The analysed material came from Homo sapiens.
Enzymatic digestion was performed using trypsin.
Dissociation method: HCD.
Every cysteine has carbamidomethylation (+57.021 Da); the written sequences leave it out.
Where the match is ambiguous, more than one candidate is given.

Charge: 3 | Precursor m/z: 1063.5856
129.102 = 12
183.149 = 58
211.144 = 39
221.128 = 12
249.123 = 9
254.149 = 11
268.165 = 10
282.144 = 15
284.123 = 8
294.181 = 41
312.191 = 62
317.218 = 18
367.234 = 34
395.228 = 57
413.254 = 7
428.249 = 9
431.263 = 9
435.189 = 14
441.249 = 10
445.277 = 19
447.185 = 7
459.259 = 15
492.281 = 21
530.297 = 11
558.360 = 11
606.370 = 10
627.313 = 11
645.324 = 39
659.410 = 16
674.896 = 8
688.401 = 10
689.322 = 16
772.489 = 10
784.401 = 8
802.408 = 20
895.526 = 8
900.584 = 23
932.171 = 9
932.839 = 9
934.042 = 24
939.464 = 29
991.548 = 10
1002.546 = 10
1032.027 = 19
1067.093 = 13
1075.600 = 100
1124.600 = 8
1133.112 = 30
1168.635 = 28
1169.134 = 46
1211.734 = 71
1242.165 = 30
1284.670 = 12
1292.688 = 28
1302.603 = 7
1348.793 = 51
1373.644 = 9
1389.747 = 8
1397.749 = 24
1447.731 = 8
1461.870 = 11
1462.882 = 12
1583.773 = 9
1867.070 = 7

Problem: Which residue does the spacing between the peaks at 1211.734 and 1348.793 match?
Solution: Between the peaks lies a gap of 137.059, matching histidine (H), for which the residue mass is 137.059.

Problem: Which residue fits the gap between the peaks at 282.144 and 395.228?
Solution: The gap amounts to 113.084; the matching residue is leucine or isoleucine (L/I) at residue mass 113.084.

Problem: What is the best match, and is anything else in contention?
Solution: [Gln->pyro-Glu]-QGLLPLTFADPADYNKIHPVDKLTIQGLK, high

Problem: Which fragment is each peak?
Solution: 317.218 [y_3] | 445.277 [y_4] | 558.360 [y_5] | 659.410 [y_6] | 772.489 [y_7] | 900.584 [y_8] | 1211.734 [y_11] | 606.370 [y_11^2] | 1348.793 [y_12] | 674.896 [y_12^2] | 1461.870 [y_13] | 1867.070 [y_16] | 934.042 [y_16^2] | 991.548 [y_17^2] | 1075.600 [y_19^2] | 1133.112 [y_20^2] | 1168.635 [y_21^2] | 1242.165 [y_22^2] | 1292.688 [y_23^2] | 1397.749 [y_25^2] | 282.144 [b_3] | 395.228 [b_4] | 492.281 [b_5] | 129.102 [y_1-H2O] | 428.249 [y_4-NH3] | 1067.093 [y_19-NH3^2] | 1124.600 [y_20-NH3^2] | 688.401 [b_7-H2O] | 254.149 [a_3] | 367.234 [a_4] | 183.149 [internal LP-CO] | 211.144 [internal LP] | 221.128 [internal TF-CO] | 249.123 [internal TF] | 284.123 [internal ADP] | 294.181 [internal PLT-H2O] | 312.191 [internal PLT] | 435.189 [internal TFAD] | 447.185 [internal PADY] | 459.259 [internal PLTF] | 530.297 [internal PLTFA] | 645.324 [internal PLTFAD] | 689.322 [internal PADYNK] | 1169.134 [y_21^2 13C] | 1462.882 [y_13 13C]

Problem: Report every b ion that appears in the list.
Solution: b3, b4 and b5.

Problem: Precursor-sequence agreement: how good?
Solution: We calculate m/z 1063.5833, so the error is +2.1 ppm.

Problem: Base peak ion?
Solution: The ion at m/z 1075.600 is y_19^2, corresponding to the last 19 residues (PADYNKIHPVDKLTIQGLK), charge 2+.

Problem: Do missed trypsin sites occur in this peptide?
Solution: Yes, 2; the enzyme did not cut after K16 and K22.